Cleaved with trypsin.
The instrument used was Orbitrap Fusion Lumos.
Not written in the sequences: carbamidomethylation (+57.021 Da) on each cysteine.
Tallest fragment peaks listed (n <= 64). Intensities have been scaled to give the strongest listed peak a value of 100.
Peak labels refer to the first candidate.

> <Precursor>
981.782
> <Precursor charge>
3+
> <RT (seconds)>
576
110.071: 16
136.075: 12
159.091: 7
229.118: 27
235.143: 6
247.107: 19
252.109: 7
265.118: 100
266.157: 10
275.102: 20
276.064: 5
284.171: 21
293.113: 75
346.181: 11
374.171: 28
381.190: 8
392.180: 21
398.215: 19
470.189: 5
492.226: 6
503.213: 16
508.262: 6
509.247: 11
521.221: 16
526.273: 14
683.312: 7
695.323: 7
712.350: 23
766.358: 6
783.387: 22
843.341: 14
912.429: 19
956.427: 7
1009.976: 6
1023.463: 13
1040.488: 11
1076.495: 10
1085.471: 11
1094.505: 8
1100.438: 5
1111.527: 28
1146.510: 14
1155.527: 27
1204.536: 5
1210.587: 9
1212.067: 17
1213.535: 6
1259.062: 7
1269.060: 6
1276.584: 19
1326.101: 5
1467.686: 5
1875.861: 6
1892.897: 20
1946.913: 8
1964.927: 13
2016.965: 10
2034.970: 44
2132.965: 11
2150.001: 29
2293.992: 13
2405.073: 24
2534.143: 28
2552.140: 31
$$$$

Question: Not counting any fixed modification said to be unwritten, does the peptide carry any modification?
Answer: No modification to report.

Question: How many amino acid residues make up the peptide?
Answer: 25 residues in total.

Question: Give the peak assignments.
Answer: {"284.171": "y2", "398.215": "y3", "526.273": "y4", "712.350": "y5", "783.387": "y6", "912.429": "y7", "1040.488": "y8", "1111.527": "y9", "1210.587": "y10", "1467.686": "y12", "1892.897": "y16", "2034.970": "y18", "2150.001": "y19", "1155.527": "y20²⁺", "1212.067": "y21²⁺", "2552.140": "y22", "1276.584": "y22²⁺", "1326.101": "y23²⁺", "293.113": "b2", "392.180": "b3", "521.221": "b4", "381.190": "y3-NH3", "508.262": "y4-H2O", "509.247": "y4-NH3", "695.323": "y5-NH3", "766.358": "y6-NH3", "1023.463": "y8-NH3", "1094.505": "y9-NH3", "1875.861": "y16-NH3", "1946.913": "y17-NH3", "2016.965": "y18-H2O", "2132.965": "y19-NH3", "1146.510": "y20-H2O²⁺", "2405.073": "y21-H2O", "2534.143": "y22-H2O", "275.102": "b2-H2O", "374.171": "b3-H2O", "503.213": "b4-H2O", "265.118": "a2", "229.118": "internal VE", "252.109": "internal NH", "276.064": "internal CD", "470.189": "internal PDQE", "110.071": "imm(H)", "136.075": "imm(Y)", "159.091": "imm(W)"}

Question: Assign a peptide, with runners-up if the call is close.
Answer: EYVELCDAAGRPDQEVAQEAWQNHK
Assignment confidence: 99%

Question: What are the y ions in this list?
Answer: y2, y3, y4, y5, y6, y7, y8, y9, y10, y12, y16, y18, y19, y20, y21, y22 and y23.

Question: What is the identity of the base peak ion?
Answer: m/z 265.118 is assigned as a2, that is, the first 2 residues (EY), charge 1+, minus CO.

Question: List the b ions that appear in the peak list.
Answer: b2, b3 and b4.

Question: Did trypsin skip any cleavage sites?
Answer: No missed sites.